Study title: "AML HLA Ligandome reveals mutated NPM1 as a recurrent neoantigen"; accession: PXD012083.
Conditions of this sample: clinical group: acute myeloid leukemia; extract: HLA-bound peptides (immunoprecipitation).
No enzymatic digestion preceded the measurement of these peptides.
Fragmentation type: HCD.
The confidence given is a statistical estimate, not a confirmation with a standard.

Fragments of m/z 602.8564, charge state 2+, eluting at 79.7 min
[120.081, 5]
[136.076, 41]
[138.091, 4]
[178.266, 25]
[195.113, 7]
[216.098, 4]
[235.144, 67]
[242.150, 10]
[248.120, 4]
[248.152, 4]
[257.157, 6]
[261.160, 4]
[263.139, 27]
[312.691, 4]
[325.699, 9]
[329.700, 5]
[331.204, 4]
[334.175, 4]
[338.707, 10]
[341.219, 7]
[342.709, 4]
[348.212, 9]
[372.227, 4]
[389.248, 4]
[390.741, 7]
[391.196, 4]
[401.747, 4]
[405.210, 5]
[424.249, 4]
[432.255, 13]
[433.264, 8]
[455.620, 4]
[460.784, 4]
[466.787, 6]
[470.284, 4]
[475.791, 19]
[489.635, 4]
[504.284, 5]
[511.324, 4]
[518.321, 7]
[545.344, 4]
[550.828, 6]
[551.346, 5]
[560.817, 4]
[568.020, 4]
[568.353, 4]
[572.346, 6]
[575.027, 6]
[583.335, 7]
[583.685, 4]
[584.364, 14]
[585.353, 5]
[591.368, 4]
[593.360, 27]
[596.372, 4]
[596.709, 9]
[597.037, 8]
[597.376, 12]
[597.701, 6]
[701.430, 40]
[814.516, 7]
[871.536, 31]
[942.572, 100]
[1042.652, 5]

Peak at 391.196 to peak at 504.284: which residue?
The match is leucine or isoleucine (L/I): gap 113.088, residue mass 113.084.

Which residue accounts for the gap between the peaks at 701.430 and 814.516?
Taking the difference yields 113.086, in agreement with leucine or isoleucine (L/I), residue mass 113.084.

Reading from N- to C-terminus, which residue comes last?
Arginine, i.e. R.

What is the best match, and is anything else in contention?
YVAGLVGIGLSR, probability 99%

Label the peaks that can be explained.
942.572,y10
235.144,a2
136.076,imm Y
701.430,y7
871.536,y9
263.139,b2
432.255,y4
242.150,internal AGL
814.516,y8
341.219,internal VAGL
504.284,b5
334.175,b3
391.196,b4
342.709,y7-NH3^2
545.344,y5